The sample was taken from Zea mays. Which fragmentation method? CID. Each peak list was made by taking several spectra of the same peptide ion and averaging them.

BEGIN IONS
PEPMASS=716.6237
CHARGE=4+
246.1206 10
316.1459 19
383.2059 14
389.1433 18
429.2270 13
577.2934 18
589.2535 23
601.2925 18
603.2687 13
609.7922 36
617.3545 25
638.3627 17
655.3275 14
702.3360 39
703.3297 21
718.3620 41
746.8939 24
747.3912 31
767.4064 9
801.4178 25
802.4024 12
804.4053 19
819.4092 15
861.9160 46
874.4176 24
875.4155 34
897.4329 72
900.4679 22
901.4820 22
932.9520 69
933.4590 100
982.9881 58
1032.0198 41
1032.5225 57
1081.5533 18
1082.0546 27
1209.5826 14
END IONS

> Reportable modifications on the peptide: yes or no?
Yes; carbamidomethylation on C5.

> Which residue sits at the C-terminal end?
Arginine, symbol R.

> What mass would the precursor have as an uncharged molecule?
That works out to 2862.466 Da: (m/z − 1.00728) × 4.

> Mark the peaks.
b3 316.15, y3 383.21, int DIC(cam) 389.14, b4 429.23, b5 589.25, y6 638.36, y19^3+ 655.33, b6 702.34, b6 13C 703.33, y14^2+ 746.89, y14^2+ 13C 747.39, y7 767.41, y15^2+ 804.41, y16^2+ 861.92, y17^2+ 897.43, b8 900.47, b8 13C 901.48, y18^2+ 932.95, y18^2+ 13C 933.46, y20^2+ 1032.02, y20^2+ 13C 1032.52, y21^2+ 1081.55, y21^2+ 13C 1082.05, y23-17^2+ 1209.58

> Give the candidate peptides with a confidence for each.
VTDIC(cam)IVVVAADDGVRPQTSEAIAHAR 0.99

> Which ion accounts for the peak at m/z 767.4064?
m/z 767.4064 is due to y7, that is, the last 7 residues (EAIAHAR), charge 1+.

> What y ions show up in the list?
y3, y6, y7, y14, y15, y16, y17, y18, y19, y20 and y21.

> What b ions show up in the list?
b3, b4, b5, b6 and b8.